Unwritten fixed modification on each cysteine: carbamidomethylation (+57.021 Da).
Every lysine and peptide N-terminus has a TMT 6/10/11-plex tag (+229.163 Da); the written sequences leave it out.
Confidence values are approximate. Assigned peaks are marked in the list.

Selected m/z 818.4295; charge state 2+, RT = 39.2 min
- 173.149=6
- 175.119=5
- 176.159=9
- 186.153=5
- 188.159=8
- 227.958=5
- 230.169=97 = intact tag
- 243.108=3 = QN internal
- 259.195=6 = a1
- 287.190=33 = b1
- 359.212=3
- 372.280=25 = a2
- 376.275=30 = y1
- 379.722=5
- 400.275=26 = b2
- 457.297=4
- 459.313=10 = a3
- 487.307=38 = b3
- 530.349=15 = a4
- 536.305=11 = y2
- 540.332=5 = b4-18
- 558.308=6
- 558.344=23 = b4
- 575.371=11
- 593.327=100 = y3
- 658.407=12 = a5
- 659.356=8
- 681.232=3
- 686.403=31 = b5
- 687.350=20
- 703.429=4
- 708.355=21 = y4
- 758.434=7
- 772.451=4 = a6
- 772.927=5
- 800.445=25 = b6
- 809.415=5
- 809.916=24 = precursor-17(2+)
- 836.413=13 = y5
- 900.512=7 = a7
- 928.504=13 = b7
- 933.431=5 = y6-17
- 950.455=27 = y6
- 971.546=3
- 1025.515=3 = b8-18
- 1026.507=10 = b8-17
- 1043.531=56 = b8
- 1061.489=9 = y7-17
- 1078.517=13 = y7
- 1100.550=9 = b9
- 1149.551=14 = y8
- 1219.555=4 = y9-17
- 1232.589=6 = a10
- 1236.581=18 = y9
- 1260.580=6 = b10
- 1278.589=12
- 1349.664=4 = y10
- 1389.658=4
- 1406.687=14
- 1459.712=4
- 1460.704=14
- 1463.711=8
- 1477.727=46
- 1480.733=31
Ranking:
- GLSAQNQDGCK, 99%
PTMs: only the fixed ones
Calculated mass: 1634.8452 Da
Precursor mass error: -0.5 ppm
Matched intensity: 75%
Bonds covered: 10 of 10
Source protein: Terribly reduced optic lobes, isoform BD (trol, A0ACD4DAU3)
Location: 2390-2400
Protein's organism: Drosophila melanogaster
Measured neutral mass: 1634.844 Da
Peptide ends: one end was not made by the enzyme
Stretches of unproven order: none

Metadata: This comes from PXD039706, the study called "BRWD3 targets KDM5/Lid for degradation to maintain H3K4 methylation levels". Species sampled: Drosophila melanogaster. Peptides were produced with trypsin as the protease. Instrument: Orbitrap Fusion; fragmentation: HCD.